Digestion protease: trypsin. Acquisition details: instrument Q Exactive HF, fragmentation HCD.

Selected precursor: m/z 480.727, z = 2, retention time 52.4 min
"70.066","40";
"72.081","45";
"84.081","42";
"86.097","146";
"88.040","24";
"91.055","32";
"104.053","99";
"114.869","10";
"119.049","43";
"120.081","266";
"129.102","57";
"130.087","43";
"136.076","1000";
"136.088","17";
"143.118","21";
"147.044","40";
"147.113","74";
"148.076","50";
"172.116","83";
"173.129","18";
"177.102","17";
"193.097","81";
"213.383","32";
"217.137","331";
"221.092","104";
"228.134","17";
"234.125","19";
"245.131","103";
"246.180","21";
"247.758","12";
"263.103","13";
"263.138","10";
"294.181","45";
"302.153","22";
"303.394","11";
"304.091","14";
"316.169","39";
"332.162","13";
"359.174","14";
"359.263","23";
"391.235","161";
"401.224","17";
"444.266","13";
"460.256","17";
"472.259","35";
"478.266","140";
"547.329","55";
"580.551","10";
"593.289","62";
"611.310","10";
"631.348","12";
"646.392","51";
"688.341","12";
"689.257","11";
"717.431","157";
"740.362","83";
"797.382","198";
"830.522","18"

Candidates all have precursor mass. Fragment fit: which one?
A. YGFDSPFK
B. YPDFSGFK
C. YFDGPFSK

Result: A, YGFDSPFK. Per candidate, the matched b and y ions number 8 for A, 3 for B and 3 for C.

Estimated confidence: 0.99
Identified fragments: 136.076 (Y immonium), 120.081 (F immonium), 797.382 (y7+), 391.235 (y3+), 478.266 (y4+), 221.092 (b2+), 740.362 (y6+), 193.097 (a2+), 147.113 (y1+), 593.289 (y5+), 129.102 (y1-H2O+), 294.181 (y2+), 130.087 (y1-NH3+), 84.081 (K-NH3 immonium), 70.066 (P immonium), 88.040 (D immonium), 460.256 (y4-H2O+), 263.103 (internal FD), 332.162 (internal SPF)
Likely also present: MLAVGMLVK (2+), giving 245.131 (b2+), 246.180 (y2+), 316.169 (b3+), 359.263 (y3+), 472.259 (b5+), 547.329 (y5+), 646.392 (y6+), 717.431 (y7+), 830.522 (y8+)